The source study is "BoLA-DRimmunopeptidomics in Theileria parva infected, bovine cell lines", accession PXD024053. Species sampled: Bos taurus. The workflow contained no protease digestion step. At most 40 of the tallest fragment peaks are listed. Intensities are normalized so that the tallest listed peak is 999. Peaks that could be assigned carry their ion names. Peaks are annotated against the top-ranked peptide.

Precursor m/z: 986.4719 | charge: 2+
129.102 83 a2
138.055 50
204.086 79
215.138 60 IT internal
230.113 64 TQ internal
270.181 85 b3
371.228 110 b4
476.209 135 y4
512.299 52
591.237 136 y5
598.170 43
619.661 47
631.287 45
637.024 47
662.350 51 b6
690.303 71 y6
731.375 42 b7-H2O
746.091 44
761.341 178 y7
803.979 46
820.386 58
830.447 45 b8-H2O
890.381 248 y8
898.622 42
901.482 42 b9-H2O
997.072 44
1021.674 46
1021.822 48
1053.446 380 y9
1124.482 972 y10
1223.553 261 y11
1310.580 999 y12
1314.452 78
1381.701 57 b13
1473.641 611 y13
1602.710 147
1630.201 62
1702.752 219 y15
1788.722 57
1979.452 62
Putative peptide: GVITQYSVAYEAVDGEDR (confident)
Chemical formula: C85H130N22O32
Theoretical neutral mass: 1970.9222 Da
Explained intensity: 82%
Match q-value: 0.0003
Protein: Receptor-type tyrosine-protein phosphatase F (PTPRF, A7MBJ4)
Measured neutral mass: 1970.929 Da
Order not fixed by the main ion series: G1-I3, G15-R18